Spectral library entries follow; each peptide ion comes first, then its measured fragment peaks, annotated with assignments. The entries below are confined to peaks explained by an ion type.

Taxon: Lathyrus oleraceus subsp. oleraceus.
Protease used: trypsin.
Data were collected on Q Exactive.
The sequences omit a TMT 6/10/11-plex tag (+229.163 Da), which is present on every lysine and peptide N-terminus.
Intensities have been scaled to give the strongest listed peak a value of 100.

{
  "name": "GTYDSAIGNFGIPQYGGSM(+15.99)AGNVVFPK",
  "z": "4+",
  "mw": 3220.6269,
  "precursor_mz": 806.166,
  "peak_list": [[120.081,22,"imm. F"],[136.076,3,"imm. Y"],[172.071,4,"internal-GN"],[198.124,5,"internal-PQ-CO"],[226.118,23,"internal-PQ"],[230.170,23,"cleaved tag"],[262.118,4,"internal-NF"],[319.140,5,"internal-GNF"],[376.275,32,"y1"],[388.238,5,"b2"],[389.181,4,"internal-PQY"],[473.328,100,"y2"],[551.302,5,"b3"],[602.387,4,"y3-H2O"],[620.396,39,"y3"],[666.329,30,"b4"],[719.466,20,"y4"],[735.350,9,"b5-H2O"],[753.361,22,"b5"],[796.403,13,"a6"],[824.398,58,"b6"],[909.489,3,"a7"],[937.482,21,"b7"],[994.505,13,"b8"],[1080.552,4,"a9"],[1108.545,17,"b9"],[1255.614,14,"b10"],[1295.612,6,"b11-NH3"],[1312.637,16,"b11"]]
}
P(correct): 99%

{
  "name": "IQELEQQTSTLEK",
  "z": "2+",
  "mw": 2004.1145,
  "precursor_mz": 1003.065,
  "peak_list": [[230.170,100,"cleaved tag"],[315.259,20,"a1"],[343.254,26,"b1"],[376.276,34,"y1"],[443.318,3,"a2"],[471.313,20,"b2"],[505.319,16,"y2"],[572.361,13,"a3"],[600.355,40,"b3"],[618.402,10,"y3"],[685.444,4,"a4"],[713.440,17,"b4"],[719.449,6,"y4"],[806.482,11,"y5"],[814.485,4,"a5"],[842.482,29,"b5"],[907.536,9,"y6"],[970.543,13,"b6"],[1098.603,10,"b7"],[1163.649,6,"y8"],[1292.687,6,"y9"]]
}
P(correct): 99%

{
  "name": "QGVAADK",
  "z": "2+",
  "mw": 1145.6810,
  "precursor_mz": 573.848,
  "peak_list": [[230.170,100,"cleaved tag"],[330.234,23,"a1"],[358.228,25,"b1"],[376.275,57,"y1"],[415.250,25,"b2"],[486.324,14,"a3"],[491.301,12,"y2"],[514.318,22,"b3"],[562.340,12,"y3"],[565.335,4,"prec-NH3^2"],[585.356,19,"b4"],[633.375,13,"y4"],[656.395,5,"b5"],[732.444,4,"y5"],[771.418,20,"b6"],[789.463,10,"y6"],[1146.687,78,"prec"]]
}
P(correct): 99%

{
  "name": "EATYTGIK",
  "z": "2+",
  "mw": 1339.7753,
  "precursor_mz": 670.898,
  "peak_list": [[136.076,5,"imm. Y"],[230.170,100,"cleaved tag"],[331.218,11,"a1"],[359.213,19,"b1"],[376.276,45,"y1"],[402.255,3,"a2"],[430.250,11,"b2"],[531.299,13,"b3"],[546.382,8,"y3"],[647.430,6,"y4"],[694.363,7,"b4"],[795.409,8,"b5"],[852.430,8,"b6"],[965.515,3,"b7"],[982.582,3,"y7"],[1340.783,24,"prec"]]
}
P(correct): 99%